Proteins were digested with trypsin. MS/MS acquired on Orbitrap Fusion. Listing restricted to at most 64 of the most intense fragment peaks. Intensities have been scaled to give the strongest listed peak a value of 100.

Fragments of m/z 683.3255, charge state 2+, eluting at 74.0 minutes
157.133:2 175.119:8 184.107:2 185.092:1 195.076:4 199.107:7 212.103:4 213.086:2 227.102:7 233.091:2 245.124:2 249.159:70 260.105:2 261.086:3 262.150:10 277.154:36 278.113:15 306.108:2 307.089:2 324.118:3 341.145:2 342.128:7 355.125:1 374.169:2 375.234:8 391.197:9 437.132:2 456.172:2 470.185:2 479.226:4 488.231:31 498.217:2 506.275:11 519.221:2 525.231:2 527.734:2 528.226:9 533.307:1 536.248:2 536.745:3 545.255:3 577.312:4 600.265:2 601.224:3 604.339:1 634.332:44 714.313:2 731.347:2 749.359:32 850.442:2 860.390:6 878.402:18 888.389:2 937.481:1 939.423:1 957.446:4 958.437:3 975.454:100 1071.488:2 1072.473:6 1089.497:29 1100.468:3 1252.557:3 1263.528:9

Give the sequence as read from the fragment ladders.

Taking the precursor at m/z 683.3255 with its charge of 2+, we get a neutral mass of 1364.636 Da.

The y-ion series, read from the C-terminus, with a start of 19.018 (water plus a proton):
y1 175.119: +156.101 = R
y2 262.150: +87.031 = S
y3 375.234: +113.084 = L/I
y4 506.275: +131.041 = M
y5 577.312: +71.037 = A
y6 634.332: +57.020 = G
y7 749.359: +115.027 = D
y8 878.402: +129.043 = E
y9 975.454: +97.052 = P
y10 1089.497: +114.043 = N
y11 1252.557: +163.060 = Y
Subtracting the last y ion from MH+: 113.09 = L/I

b series, read from the N-terminus, starting from a proton (1.007):
b2 277.154: +276.147 = perhaps L/I + Y (order unknown)
b3 391.197: +114.043 = N

The peptide in the match is LYNPEDGAMISR, at 1364.639 Da by calculation. Telling L from I takes more than these masses.

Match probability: 99%
Marked peaks: y(1) at 175.119; y(2) at 262.150; y(3) at 375.234; y(4) at 506.275; y(5) at 577.312; y(6) at 634.332; y(7) at 749.359; y(8) at 878.402; y(9) at 975.454; y(9) 2+ at 488.231; y(10) at 1089.497; y(10) 2+ at 545.255; y(11) at 1252.557; b(2) at 277.154; b(3) at 391.197; y(2)-NH3 at 245.124; y(7)-H2O at 731.347; y(9)-H2O at 957.446; y(9)-H2O 2+ at 479.226; y(10)-H2O at 1071.488; y(10)-NH3 at 1072.473; y(10)-H2O 2+ at 536.248; b(3)-NH3 at 374.169; b(5)-NH3 at 600.265; b(6)-H2O at 714.313; a(2) at 249.159; NP-CO internal at 184.107; PE-CO internal at 199.107; NP internal at 212.103; PE internal at 227.102; GAM internal at 260.105; YN internal at 278.113; PED-H2O internal at 324.118; NPE internal at 341.145; PED internal at 342.128; NPED internal at 456.172; PEDGA internal at 470.185; PEDGAM internal at 601.224